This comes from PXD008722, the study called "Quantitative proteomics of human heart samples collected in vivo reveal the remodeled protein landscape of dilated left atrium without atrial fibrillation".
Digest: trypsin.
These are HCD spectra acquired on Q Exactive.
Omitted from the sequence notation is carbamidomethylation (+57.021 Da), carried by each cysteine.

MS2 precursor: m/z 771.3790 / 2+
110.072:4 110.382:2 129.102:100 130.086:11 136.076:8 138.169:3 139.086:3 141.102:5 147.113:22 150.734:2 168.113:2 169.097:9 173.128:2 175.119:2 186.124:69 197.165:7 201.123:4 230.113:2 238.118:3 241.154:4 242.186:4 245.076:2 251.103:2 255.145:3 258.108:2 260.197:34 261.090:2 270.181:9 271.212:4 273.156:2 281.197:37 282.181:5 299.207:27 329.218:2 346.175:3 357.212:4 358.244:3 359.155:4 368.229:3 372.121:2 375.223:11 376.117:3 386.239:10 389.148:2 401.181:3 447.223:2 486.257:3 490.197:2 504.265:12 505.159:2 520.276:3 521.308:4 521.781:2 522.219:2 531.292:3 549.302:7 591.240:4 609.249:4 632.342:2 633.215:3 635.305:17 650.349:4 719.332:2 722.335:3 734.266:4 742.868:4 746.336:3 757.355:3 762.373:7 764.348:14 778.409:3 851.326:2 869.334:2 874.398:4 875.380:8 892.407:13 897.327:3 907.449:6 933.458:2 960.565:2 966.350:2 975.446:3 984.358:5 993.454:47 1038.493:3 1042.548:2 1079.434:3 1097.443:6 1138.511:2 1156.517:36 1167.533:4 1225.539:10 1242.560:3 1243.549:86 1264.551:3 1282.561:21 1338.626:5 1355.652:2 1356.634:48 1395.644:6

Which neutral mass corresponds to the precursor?
1540.743 Da, obtained as 2 × (m/z − 1.00728).

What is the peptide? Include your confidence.
GKLSYTQQ(deam)MEDLK
Estimated confidence: 99%

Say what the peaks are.
y1 +K at 147.113; y2 +L at 260.197; y3 +D at 375.223; y4 +E at 504.265; y5 +M at 635.305; y6 +Q(deam) at 764.348; y7 +Q at 892.407; y8 +T at 993.454; y9 +Y at 1156.517; y10 +S at 1243.549; y11 +L at 1356.634; y12 2+ +K at 742.868; b2 +GK at 186.124; b3 +L at 299.207; b4 +S at 386.239; b5 +Y at 549.302; b6 +T at 650.349; b7 +Q at 778.409; b8 +Q(deam) at 907.449; b9 +M at 1038.493; b10 +E at 1167.533; b11 +D at 1282.561; b12 +L at 1395.644; y1-H2O at 129.102; y1-NH3 at 130.086; y2-H2O at 242.186; y3-H2O at 357.212; y4-H2O at 486.257; y6-H2O at 746.336; y7-H2O at 874.398; y7-NH3 at 875.380; y8-H2O at 975.446; y9-H2O at 1138.511; y10-H2O at 1225.539; y11-H2O at 1338.626; b2-H2O at 168.113; b2-NH3 at 169.097; b3-H2O at 281.197; b3-NH3 at 282.181; b4-H2O at 368.229; b5-H2O at 531.292; b6-H2O at 632.342; b11-H2O at 1264.551; a3 at 271.212; a4 at 358.244; a5 at 521.308; precursor-H2O 2+ at 762.373; LS-CO internal at 173.128; LS internal at 201.123; TQ internal at 230.113; ED internal at 245.076; SY internal at 251.103; QQ(deam) internal at 258.108; Q(deam)M internal at 261.090; KLS internal at 329.218; TQQ(deam) internal at 359.155; MED internal at 376.117; QQ(deam)M internal at 389.148; TQQ(deam)M internal at 490.197; Q(deam)MED internal at 505.159; YTQQ(deam) internal at 522.219; Y immonium at 136.076

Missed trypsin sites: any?
Yes: after K2 (1 in all).